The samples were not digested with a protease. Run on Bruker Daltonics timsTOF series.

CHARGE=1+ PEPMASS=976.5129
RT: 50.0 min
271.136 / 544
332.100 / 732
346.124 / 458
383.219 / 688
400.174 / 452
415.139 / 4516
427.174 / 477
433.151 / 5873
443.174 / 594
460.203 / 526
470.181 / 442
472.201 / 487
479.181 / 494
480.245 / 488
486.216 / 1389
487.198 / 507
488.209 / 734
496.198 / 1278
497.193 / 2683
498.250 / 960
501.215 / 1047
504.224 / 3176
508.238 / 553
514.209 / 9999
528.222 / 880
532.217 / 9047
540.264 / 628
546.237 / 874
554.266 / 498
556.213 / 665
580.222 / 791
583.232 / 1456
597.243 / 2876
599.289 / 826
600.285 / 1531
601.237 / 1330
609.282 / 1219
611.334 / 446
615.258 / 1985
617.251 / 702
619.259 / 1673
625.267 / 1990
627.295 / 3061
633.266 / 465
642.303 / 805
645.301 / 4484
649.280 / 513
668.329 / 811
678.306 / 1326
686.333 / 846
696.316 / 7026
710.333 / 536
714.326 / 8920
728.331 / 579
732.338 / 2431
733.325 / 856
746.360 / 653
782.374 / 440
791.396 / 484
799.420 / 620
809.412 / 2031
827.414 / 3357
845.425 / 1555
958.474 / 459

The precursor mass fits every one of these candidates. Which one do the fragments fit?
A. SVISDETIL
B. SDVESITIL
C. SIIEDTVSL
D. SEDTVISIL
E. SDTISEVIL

D - SEDTVISIL. Totals of matched b and y ions: 2 for A, 2 for B, 1 for C, 6 for D and 4 for E.

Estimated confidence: near certain, 99%
Labelled peaks: 332.10 b3 +SED, 433.15 b4 +T, 532.22 b5 +V, 645.30 b6 +I, 732.34 b7 +S, 845.43 b8 +I, 415.14 b4-H2O, 514.21 b5-H2O, 627.30 b6-H2O, 714.33 b7-H2O, 827.41 b8-H2O, 504.22 a5, 958.47 prec-H2O, 346.12 internal-EDT